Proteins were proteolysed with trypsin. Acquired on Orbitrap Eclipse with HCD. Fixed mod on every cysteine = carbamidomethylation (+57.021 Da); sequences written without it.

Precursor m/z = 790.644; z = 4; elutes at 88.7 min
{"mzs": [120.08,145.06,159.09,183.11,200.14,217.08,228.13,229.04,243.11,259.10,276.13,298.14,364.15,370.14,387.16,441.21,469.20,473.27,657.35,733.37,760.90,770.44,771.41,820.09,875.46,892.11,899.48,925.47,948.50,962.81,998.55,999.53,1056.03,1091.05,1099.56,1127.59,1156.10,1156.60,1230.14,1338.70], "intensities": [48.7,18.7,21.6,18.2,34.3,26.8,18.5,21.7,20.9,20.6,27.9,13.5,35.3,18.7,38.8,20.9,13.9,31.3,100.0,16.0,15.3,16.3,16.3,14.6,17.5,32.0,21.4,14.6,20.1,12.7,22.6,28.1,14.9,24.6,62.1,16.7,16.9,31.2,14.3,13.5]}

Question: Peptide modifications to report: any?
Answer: No, nothing to report.

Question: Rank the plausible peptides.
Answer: SGNQVSEFISNTFLDKQHEVEIPSPTQK
Confidence: firm

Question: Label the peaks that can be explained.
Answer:
  120.08 immonium F
  145.06 b2
  217.08 internal-SE
  228.13 y4-H2O++
  243.11 internal-NQ
  259.10 b3
  364.15 internal-SEF
  370.14 b4-NH3
  387.16 b4
  469.20 b5-NH3
  473.27 y4
  657.35 y6
  733.37 y19+++
  760.90 y13++
  770.44 y7
  820.09 y21+++
  892.11 y23+++
  899.48 y8
  948.50 y16++
  998.55 y9
  1056.03 y18++
  1091.05 y19-NH3++
  1099.56 y19++
  1127.59 y10
  1156.10 y20++
  1156.60 y20++ M+1

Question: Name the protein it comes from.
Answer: 3',5'-cyclic-AMP phosphodiesterase 4D (PDE4D, Q08499), residues 325 to 352.

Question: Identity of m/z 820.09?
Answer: Ion: y21+++. m/z: 820.09. Corresponds to the last 21 residues (FISNTFLDKQHEVEIPSPTQK), charge 3+.

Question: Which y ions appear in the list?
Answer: y4, y6, y7, y8, y9, y10, y13, y16, y18, y19, y20, y21 and y23.